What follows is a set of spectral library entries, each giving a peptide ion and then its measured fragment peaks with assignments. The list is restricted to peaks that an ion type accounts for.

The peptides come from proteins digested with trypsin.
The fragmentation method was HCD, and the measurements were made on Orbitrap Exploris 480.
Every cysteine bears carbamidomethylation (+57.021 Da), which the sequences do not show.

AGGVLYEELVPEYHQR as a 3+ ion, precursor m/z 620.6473
101.071 = 32 (a2+)
129.066 = 60 (b2+)
136.075 = 136 (imm. Y)
175.118 = 45 (y1+)
186.087 = 120 (b3+)
214.118 = 43 (int. GGV)
243.133 = 36 (int. EL)
249.159 = 109 (int. LY-CO)
257.160 = 249 (a4+)
259.093 = 40 (int. EE)
277.154 = 61 (int. LY)
285.155 = 153 (b4+)
293.112 = 73 (int. YE)
327.203 = 30 (int. GGVL)
370.245 = 64 (a5+)
372.177 = 72 (int. EEL)
398.240 = 41 (b5+)
415.200 = 155 (y6++)
422.155 = 88 (int. YEE)
440.235 = 33 (y3+)
471.246 = 30 (int. EELV)
535.239 = 115 (int. LYEE)
603.301 = 79 (y4+)
732.343 = 65 (y5+)
788.392 = 35 (y12++)
819.386 = 37 (b8+)
829.394 = 999 (y6+)
914.455 = 36 (b9-H2O+)
928.462 = 139 (y7+)
1170.589 = 47 (y9+)
1299.640 = 36 (y10+)
Estimated confidence: secure

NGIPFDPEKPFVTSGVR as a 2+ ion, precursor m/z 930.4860
144.077 = 41 (a2+)
172.072 = 452 (b2+)
217.133 = 28 (int. PF-CO)
227.102 = 27 (int. PE)
245.128 = 18 (int. PF)
257.161 = 64 (a3+)
267.145 = 21 (b3-H2O+)
268.129 = 29 (b3-NH3+)
285.156 = 452 (b3+)
355.197 = 56 (int. PEK)
360.155 = 372 (int. PFD)
382.208 = 29 (b4+)
418.241 = 12 (y4+)
470.226 = 19 (int. DPEK)
519.290 = 36 (y5+)
586.247 = 37 (int. PFDPE)
608.837 = 109 (y11++)
644.310 = 44 (b6+)
666.350 = 52 (y12++)
739.892 = 13 (y13++)
779.414 = 19 (y14-H2O++)
779.902 = 16 (y14-NH3++)
788.411 = 999 (y14++)
844.957 = 24 (y15++)
845.457 = 29 (y8-NH3+)
862.478 = 305 (y8+)
873.459 = 29 (y16++)
921.973 = 97 (precursor-NH3++)
990.574 = 75 (y9+)
1119.622 = 21 (y10+)
1199.647 = 14 (y11-NH3+)
1216.667 = 648 (y11+)
1331.692 = 101 (y12+)
1478.768 = 49 (y13+)
1575.816 = 644 (y14+)
Estimated confidence: secure

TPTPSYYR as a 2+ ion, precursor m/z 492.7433
136.075 = 61 (imm. Y)
171.112 = 350 (a2+)
175.119 = 127 (y1+)
181.097 = 37 (b2-H2O+)
199.107 = 411 (b2+)
282.145 = 26 (b3-H2O+)
300.155 = 80 (b3+)
338.183 = 27 (y2+)
343.168 = 199 (y5++)
384.687 = 122 (y6-H2O++)
393.693 = 57 (y6++)
442.219 = 69 (y7++)
483.737 = 39 (precursor-H2O++)
501.247 = 45 (y3+)
588.276 = 131 (y4+)
685.329 = 999 (y5+)
786.377 = 353 (y6+)
Estimated confidence: secure

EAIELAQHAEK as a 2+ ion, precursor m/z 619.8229
101.071 = 46 (imm. Q)
102.055 = 159 (a1+)
110.071 = 66 (imm. H)
129.102 = 174 (y1-H2O+)
130.086 = 76 (y1-NH3+)
147.113 = 213 (y1+)
157.133 = 58 (int. AI-CO)
173.092 = 270 (a2+)
183.076 = 181 (b2-H2O+)
185.128 = 52 (int. AI)
201.086 = 744 (b2+)
215.138 = 110 (int. IE-CO)
243.133 = 326 (int. IE)
258.144 = 53 (y2-H2O+)
276.155 = 79 (y2+)
296.159 = 239 (b3-H2O+)
314.171 = 250 (b3+)
337.160 = 46 (int. AQH)
347.189 = 112 (y3+)
356.217 = 53 (int. IEL)
398.716 = 43 (y7++)
425.202 = 232 (b4-H2O+)
443.213 = 192 (b4+)
454.234 = 37 (y8-H2O++)
463.238 = 65 (y8++)
484.251 = 261 (y4+)
519.782 = 173 (y9++)
538.281 = 38 (b5-H2O+)
555.293 = 65 (y10++)
594.291 = 59 (y5-H2O+)
595.286 = 89 (y5-NH3+)
610.815 = 250 (precursor-H2O++)
612.306 = 208 (y5+)
683.345 = 780 (y6+)
778.413 = 45 (y7-H2O+)
796.428 = 741 (y7+)
892.448 = 58 (b8+)
907.461 = 212 (y8-H2O+)
925.472 = 999 (y8+)
1038.552 = 317 (y9+)
1074.514 = 43 (b10-H2O+)
1092.524 = 64 (b10+)
Estimated confidence: secure